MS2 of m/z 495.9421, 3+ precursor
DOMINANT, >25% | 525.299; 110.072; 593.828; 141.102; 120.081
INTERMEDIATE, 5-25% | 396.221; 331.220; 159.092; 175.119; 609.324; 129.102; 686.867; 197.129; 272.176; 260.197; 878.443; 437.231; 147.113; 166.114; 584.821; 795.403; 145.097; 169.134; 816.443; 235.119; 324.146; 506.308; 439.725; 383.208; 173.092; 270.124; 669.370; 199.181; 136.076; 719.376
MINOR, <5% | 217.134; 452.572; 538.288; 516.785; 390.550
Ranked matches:
1. IWHPFFVLDRR, confident
Modified residues: none | Formula: C73H104N20O14 | Calculated mass: 1484.8041 Da | Explained intensity: 63% | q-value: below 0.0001 | Residues the ladder does not order: P4-D9
Interpreted peaks: y1 +R = 175.119, y2 +R = 331.220, y2²⁺ = 166.114, y8²⁺ = 525.299, y9²⁺ +H = 593.828, y9³⁺ = 396.221, y10²⁺ +W = 686.867, b3 +IWH = 437.231, y8-NH3²⁺ = 516.785, y9-H2O²⁺ = 584.821, a2 = 272.176, int HP = 235.119, int WH = 324.146, int PFFVLD = 719.376, Imm-H = 110.072, Imm-F = 120.081, Imm-W = 159.092

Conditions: Origin (species): Drosophila melanogaster. The sample: strain: S2R+; material: cells; genotype: control knockdown (lacZ dsRNA). Proteolysis was carried out with trypsin. Fragmentation was carried out by HCD, with Q Exactive Plus as the instrument.